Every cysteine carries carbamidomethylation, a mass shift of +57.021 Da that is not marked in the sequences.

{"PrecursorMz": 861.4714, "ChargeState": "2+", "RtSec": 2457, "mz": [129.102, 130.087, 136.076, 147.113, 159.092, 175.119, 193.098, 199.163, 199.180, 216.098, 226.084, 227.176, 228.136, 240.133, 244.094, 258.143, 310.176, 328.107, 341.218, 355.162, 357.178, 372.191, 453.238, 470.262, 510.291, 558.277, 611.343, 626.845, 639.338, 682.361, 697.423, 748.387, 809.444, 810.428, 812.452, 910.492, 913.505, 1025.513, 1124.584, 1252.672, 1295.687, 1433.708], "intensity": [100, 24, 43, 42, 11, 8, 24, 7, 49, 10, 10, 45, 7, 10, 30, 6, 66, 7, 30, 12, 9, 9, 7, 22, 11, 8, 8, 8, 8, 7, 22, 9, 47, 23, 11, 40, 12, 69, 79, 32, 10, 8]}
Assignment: ILNEKVDTPTTTVYK
Conf.: very strong
Lower-ranked matches: none close
Mods: none; Molecular formula: C77H128N18O26; Theoretical neutral mass: 1720.9247 Da; Mass error: +2.0 ppm; Explained intensity: 87%; Bond coverage: 11 of 14; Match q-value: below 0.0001; Neutral mass: 1720.928 Da
Ion assignments:
129.10 → y1-H2O
130.09 → y1-NH3
136.08 → immonium Y
147.11 → y1
199.18 → a2
216.10 → int(NE-CO)
226.08 → int(NE-H2O)
227.18 → b2
228.14 → int(LN)
240.13 → int(EK-H2O)
244.09 → int(NE)
258.14 → int(EK)
310.18 → y2
341.22 → b3
357.18 → int(LNE)
453.24 → b4-NH3
470.26 → b4
510.29 → y4
611.34 → y5
626.85 → y11++
682.36 → y12-H2O++
697.42 → b6
748.39 → y13++
809.44 → y7
812.45 → b7
910.49 → y8
913.51 → b8
1025.51 → y9
1124.58 → y10
1252.67 → y11
1295.69 → b12-H2O

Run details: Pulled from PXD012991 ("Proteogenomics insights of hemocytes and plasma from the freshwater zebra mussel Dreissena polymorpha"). Source organism: Dreissena polymorpha. Enzymatic digestion was performed using trypsin. Instrument of acquisition: Q Exactive.